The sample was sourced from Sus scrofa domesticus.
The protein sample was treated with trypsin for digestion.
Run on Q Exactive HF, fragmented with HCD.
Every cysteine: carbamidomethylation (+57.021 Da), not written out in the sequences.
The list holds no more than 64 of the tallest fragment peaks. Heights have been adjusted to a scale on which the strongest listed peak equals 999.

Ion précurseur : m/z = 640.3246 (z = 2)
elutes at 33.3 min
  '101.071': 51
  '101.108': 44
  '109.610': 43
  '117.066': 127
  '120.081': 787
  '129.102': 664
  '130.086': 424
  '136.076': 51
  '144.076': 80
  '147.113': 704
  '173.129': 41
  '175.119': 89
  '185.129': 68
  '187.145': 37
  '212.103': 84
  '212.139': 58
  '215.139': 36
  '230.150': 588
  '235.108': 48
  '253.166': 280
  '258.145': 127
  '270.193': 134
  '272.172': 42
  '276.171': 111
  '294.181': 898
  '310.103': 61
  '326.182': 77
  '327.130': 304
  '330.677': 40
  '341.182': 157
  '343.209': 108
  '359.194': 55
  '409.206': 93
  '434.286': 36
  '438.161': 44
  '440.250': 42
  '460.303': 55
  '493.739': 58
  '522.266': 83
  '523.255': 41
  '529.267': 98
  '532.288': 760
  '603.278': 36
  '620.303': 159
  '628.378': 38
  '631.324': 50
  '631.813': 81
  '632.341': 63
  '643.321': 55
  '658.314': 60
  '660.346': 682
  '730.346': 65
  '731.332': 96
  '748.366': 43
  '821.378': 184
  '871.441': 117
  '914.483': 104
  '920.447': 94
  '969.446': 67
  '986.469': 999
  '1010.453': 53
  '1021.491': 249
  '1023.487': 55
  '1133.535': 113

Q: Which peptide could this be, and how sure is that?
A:
1) LRFDQPNDFK (confidence 0.99)

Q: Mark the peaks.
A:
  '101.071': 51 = immonium Q
  '101.108': 44 = immonium K
  '109.610': 43 = none
  '117.066': 127 = none
  '120.081': 787 = immonium F
  '129.102': 664 = y_1-H2O
  '130.086': 424 = y_1-NH3
  '136.076': 51 = none
  '144.076': 80 = none
  '147.113': 704 = y_1
  '173.129': 41 = none
  '175.119': 89 = none
  '185.129': 68 = none
  '187.145': 37 = none
  '212.103': 84 = internal-PN
  '212.139': 58 = none
  '215.139': 36 = none
  '230.150': 588 = none
  '235.108': 48 = none
  '253.166': 280 = b_2-NH3
  '258.145': 127 = none
  '270.193': 134 = b_2
  '272.172': 42 = none
  '276.171': 111 = y_2-H2O
  '294.181': 898 = y_2
  '310.103': 61 = none
  '326.182': 77 = none
  '327.130': 304 = internal-PND
  '330.677': 40 = b_5²⁺
  '341.182': 157 = none
  '343.209': 108 = none
  '359.194': 55 = none
  '409.206': 93 = y_3
  '434.286': 36 = none
  '438.161': 44 = none
  '440.250': 42 = none
  '460.303': 55 = none
  '493.739': 58 = b_8²⁺
  '522.266': 83 = none
  '523.255': 41 = y_4
  '529.267': 98 = none
  '532.288': 760 = b_4
  '603.278': 36 = y_5-NH3
  '620.303': 159 = y_5
  '628.378': 38 = none
  '631.324': 50 = precursor-H2O²⁺
  '631.813': 81 = precursor-NH3²⁺
  '632.341': 63 = none
  '643.321': 55 = b_5-NH3
  '658.314': 60 = none
  '660.346': 682 = b_5
  '730.346': 65 = y_6-H2O
  '731.332': 96 = y_6-NH3
  '748.366': 43 = y_6
  '821.378': 184 = none
  '871.441': 117 = b_7
  '914.483': 104 = none
  '920.447': 94 = none
  '969.446': 67 = b_8-NH3
  '986.469': 999 = b_8
  '1010.453': 53 = y_8
  '1021.491': 249 = none
  '1023.487': 55 = none
  '1133.535': 113 = b_9

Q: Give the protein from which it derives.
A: Basement membrane-specific heparan sulfate proteoglycan core protein (A0A481BCW8), residues 545 to 554 (other genes whose proteins hold it: 14).

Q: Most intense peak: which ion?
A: The identity of the m/z 986.469 peak is b_8: the first 8 residues (LRFDQPND), charge 1+.

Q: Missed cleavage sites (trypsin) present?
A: 1 skipped, after R2.